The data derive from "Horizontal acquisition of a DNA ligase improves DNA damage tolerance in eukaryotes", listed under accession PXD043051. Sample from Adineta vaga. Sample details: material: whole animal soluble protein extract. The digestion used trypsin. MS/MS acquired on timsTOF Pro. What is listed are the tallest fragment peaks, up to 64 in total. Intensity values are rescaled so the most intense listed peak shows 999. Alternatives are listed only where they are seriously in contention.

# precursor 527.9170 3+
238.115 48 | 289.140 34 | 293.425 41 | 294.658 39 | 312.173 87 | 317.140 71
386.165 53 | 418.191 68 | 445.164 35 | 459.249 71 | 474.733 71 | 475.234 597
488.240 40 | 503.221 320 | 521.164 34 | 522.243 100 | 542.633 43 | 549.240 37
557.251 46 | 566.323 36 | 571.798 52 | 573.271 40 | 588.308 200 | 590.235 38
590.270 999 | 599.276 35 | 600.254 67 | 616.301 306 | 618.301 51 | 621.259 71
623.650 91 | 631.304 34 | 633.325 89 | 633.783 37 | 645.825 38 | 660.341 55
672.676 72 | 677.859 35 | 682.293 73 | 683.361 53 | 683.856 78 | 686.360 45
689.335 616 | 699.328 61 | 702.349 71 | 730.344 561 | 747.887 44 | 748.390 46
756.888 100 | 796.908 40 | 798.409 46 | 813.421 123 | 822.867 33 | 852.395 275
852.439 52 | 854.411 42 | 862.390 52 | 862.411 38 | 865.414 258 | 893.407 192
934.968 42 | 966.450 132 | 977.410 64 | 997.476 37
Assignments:
m/z 590.270: y4
m/z 689.335: y5
m/z 475.234: y3
m/z 730.344: b5
m/z 503.221: b3
m/z 616.301: b4
m/z 852.395: y6
m/z 865.414: a6
m/z 588.308: a4
m/z 893.407: b6
m/z 966.450: y7
m/z 522.243: p-NH3 3+
m/z 312.173: y2
m/z 317.140: b2
m/z 702.349: a5
m/z 418.191: y6-NH3 2+
m/z 599.276: b4-NH3
m/z 289.140: a2
Ranking:
1. RC(+57.02)WINYVDYHR	99%
Modifications: carbamidomethylation on C2; Calculated mass: 1580.7307 Da; Precursor error: -0.9 ppm; Matched intensity: 67%; Cleavages seen: 8 of 10; Observed mass: 1580.729 Da